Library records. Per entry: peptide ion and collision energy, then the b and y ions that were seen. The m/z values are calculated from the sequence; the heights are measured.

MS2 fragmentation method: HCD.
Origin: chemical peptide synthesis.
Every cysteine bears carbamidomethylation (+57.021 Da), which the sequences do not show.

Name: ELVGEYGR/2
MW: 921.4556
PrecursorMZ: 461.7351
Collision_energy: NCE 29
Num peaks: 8
175.1190 4 y1+
232.1404 5 y2+
243.1339 19 b2+
340.6718 5 y6++
395.2037 23 y3+
524.2463 11 y4+
581.2678 100 y5+
680.3362 49 y6+

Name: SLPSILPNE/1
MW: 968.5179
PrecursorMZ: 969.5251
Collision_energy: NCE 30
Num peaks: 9
201.1234 5 b2+
262.1034 13 y2+
298.1761 50 b3+
359.1561 100 y3+
385.2082 8 b4+
472.2402 30 y4+
498.2922 20 b5+
611.3763 7 b6+
769.4091 14 y7+

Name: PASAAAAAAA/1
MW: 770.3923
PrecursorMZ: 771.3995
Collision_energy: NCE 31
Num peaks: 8
169.0972 23 b2+
256.1292 51 b3+
327.1663 56 b4+
398.2034 99 b5+
469.2405 100 b6+
540.2776 94 b7+
611.3148 56 b8+
682.3519 16 b9+

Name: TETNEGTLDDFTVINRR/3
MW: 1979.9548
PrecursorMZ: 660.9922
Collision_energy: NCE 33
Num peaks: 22
175.1190 12 y1+
231.0975 52 b2+
332.1452 5 b3+
379.7352 2 y6++
445.2630 3 y3+
446.1881 1 b4+
453.2694 52 y7++
510.7829 48 y8++
558.3470 2 y4+
568.2964 16 y9++
575.2308 2 b5+
624.8384 22 y10++
657.4155 1 y5+
675.3622 18 y11++
703.8730 100 y12++
758.4631 2 y6+
768.3943 40 y13++
825.4157 41 y14++
875.9396 79 y15++
905.5316 8 y7+
940.4609 4 y16++
1020.5585 3 y8+

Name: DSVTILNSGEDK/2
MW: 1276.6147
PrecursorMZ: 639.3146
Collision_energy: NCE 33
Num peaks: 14
147.1128 6 y1+
203.0663 24 b2+
262.1397 14 y2+
302.1347 9 b3+
391.1823 4 y3+
403.1823 22 b4+
448.2038 16 y4+
516.2664 2 b5+
535.2358 32 y5+
649.2787 54 y6+
762.3629 100 y7+
875.4469 46 y8+
976.4946 78 y9+
1075.5630 6 y10+

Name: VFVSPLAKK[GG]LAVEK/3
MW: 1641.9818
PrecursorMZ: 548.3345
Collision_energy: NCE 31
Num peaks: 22
147.1128 5 y1+
247.1441 37 b2+
276.1554 8 y2+
346.2125 3 b3+
375.2238 4 y3+
433.2445 1 b4+
446.2609 4 y4+
500.8111 3 y8++
557.3531 3 y9++
559.3450 3 y5+
605.8795 78 y10++
634.8899 1 b11++
649.3956 76 y11++
698.9297 100 y12++
772.4639 46 y13++
801.4828 6 y6+
929.5778 6 y7+
1000.6149 9 y8+
1113.6990 2 y9+
1210.7518 3 y10+
1268.7725 1 b11+
1297.7838 2 y11+

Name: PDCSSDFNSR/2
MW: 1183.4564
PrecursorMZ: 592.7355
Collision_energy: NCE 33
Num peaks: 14
175.1190 9 y1+
213.0870 60 b2+
262.1510 8 y2+
373.1176 25 b3+
376.1939 9 y3+
460.1497 4 b4+
486.6956 7 y8++
523.2623 43 y4+
638.2892 21 y5+
662.2086 7 b6+
725.3213 46 y6+
812.3533 71 y7+
972.3840 90 y8+
1087.4109 100 y9+

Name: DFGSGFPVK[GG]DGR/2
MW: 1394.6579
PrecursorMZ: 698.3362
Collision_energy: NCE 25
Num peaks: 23
232.1404 8 y2+
263.1026 8 b2+
320.1241 7 b3+
347.1674 7 y3+
393.2169 11 y6++
407.1561 6 b4+
464.1776 7 b5+
466.7511 4 y7++
495.2618 2 y8++
538.7778 5 y9++
567.2885 17 y10++
589.3052 8 y4+
611.2460 19 b6+
640.8228 5 y11++
688.3737 4 y5+
785.4265 100 y6+
807.3672 2 b8+
932.4948 10 y7+
989.5163 19 y8+
1049.5051 2 b9+
1076.5483 6 y9+
1133.5698 13 y10+
1164.5320 3 b10+

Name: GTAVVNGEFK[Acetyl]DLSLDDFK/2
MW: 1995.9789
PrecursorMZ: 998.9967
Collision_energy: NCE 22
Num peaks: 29
147.1128 7 y1+
230.1135 7 b3+
294.1812 24 y2+
329.1819 73 b4+
409.2082 17 y3+
428.2504 52 b5+
524.2351 26 y4+
542.2933 22 b6+
637.3192 27 y5+
724.3512 60 y6+
728.3574 24 b8+
785.3752 18 y13++
834.9094 40 y14++
837.4352 21 y7+
875.4258 20 b9+
884.4436 24 y15++
919.9622 18 y16++
952.4622 45 y8+
970.4860 19 y17++
1045.5312 25 b10+
1122.5677 44 y9+
1160.5582 6 b11+
1269.6361 74 y10+
1273.6423 25 b12+
1398.6787 17 y11+
1455.7002 76 y12+
1569.7432 100 y13+
1668.8115 49 y14+
1703.8123 7 b16+

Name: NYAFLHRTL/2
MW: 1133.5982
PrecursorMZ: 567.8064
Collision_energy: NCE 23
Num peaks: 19
233.1496 6 y2+
278.1135 65 b2+
320.2005 1 y5++
349.1506 60 b3+
389.2507 25 y3+
393.7347 9 y6++
429.2532 50 y7++
451.7352 16 b7++
496.2191 21 b4+
502.2591 29 b8++
510.7849 30 y8++
526.3096 60 y4+
609.3031 11 b5+
639.3937 54 y5+
746.3621 14 b6+
786.4621 82 y6+
857.4992 100 y7+
902.4631 6 b7+
1020.5625 2 y8+

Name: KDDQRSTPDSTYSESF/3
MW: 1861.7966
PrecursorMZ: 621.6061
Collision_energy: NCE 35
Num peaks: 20
166.0863 100 y1+
244.1292 3 b2+
253.1183 55 y2+
359.1561 7 b3+
416.2014 2 b7++
487.2147 1 b4+
522.2413 12 b9++
565.7573 8 b10++
616.2811 24 b11++
643.3158 2 b5+
688.8019 9 y12++
697.8127 14 b12++
730.3478 2 b6+
741.3288 10 b13++
805.8501 6 b14++
831.3955 5 b7+
849.3661 2 b15++
1043.4752 4 b9+
1130.5072 2 b10+
1231.5549 3 b11+

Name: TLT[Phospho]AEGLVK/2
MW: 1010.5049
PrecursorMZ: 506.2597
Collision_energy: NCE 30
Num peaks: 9
147.1128 100 y1+
215.1390 89 b2+
246.1812 24 y2+
396.1530 13 b3+
416.2867 56 y4+
455.7359 14 y8++
545.3293 74 y5+
616.3665 93 y6+
797.3804 97 y7+

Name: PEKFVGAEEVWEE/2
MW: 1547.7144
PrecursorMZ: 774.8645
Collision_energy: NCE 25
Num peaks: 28
148.0604 16 y1+
227.1026 18 b2+
277.1030 43 y2+
355.1976 31 b3+
429.7214 2 b8++
463.1823 87 y3+
494.2427 21 b9++
502.2660 24 b4+
543.7769 32 b10++
562.2507 11 y4+
601.3344 49 b5+
636.8166 37 b11++
658.3559 11 b6+
691.2933 7 y5+
701.3379 78 b12++
729.3930 29 b7+
820.3359 6 y6+
858.4356 19 b8+
891.3730 2 y7+
948.3945 10 y8+
987.4782 29 b9+
1047.4629 7 y9+
1086.5466 100 b10+
1194.5314 2 y10+
1272.6259 46 b11+
1322.6263 4 y11+
1401.6685 5 b12+
1451.6689 1 y12+

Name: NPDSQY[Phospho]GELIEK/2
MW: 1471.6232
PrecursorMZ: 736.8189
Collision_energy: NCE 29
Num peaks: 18
147.1128 18 y1+
212.1030 18 b2+
276.1554 34 y2+
327.1299 3 b3+
389.2395 18 y3+
414.1619 4 b4+
502.3235 15 y4+
542.2205 2 b5+
573.7576 9 y9++
679.7974 100 y11++
688.3876 26 y6+
931.4172 33 y7+
971.3142 9 b8+
1059.4758 13 y8+
1084.3983 8 b9+
1146.5078 56 y9+
1197.4824 3 b10+
1261.5348 21 y10+